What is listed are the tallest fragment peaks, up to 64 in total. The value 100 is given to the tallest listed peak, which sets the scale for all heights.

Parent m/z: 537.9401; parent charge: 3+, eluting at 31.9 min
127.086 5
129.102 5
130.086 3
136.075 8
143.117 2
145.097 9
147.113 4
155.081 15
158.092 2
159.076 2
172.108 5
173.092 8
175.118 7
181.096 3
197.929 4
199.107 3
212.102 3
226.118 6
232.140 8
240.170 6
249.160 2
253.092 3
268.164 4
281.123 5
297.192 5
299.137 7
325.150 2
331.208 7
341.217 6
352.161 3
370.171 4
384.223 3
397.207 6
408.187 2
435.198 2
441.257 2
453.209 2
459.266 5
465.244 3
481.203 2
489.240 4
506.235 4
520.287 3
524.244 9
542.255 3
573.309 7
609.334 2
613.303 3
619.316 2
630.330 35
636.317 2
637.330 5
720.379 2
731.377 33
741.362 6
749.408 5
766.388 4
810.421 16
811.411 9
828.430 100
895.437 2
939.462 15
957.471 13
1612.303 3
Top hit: ATASGPGIEPTGNQVGR (0.99)
Modifications: none
Error: -1.7 ppm
Bonds covered: 11 of 16
Order not shown by the fragments: A1-T2, A3-G7
What each peak is: a2 (145.10); b2-18 (155.08); y1-17 (158.09); internal AS (159.08); b2 (173.09); y1 (175.12); internal PT-18 (181.10); internal PT (199.11); internal GPG (212.10); b3-18 (226.12); y2 (232.14); internal PGI (268.16); internal SGPG (299.14); y3 (331.21); b5-18 (370.17); internal PGIE (397.21); y4-18 (441.26); y4 (459.27); b7-18 (524.24); b7 (542.26); y5 (573.31); y6-17 (613.30); y6 (630.33); b8-18 (637.33); y7 (731.38); y8-18 (810.42); y8-17 (811.41); y8 (828.43); y9-18 (939.46); y9 (957.47)

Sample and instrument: The specimen is from Schistosoma mansoni. Conditions of this sample: material: esophageal fragment of adult worm; time: adult, 45 days after mouse infection. The proteins were cleaved with trypsin. These spectra were measured on Q Exactive HF.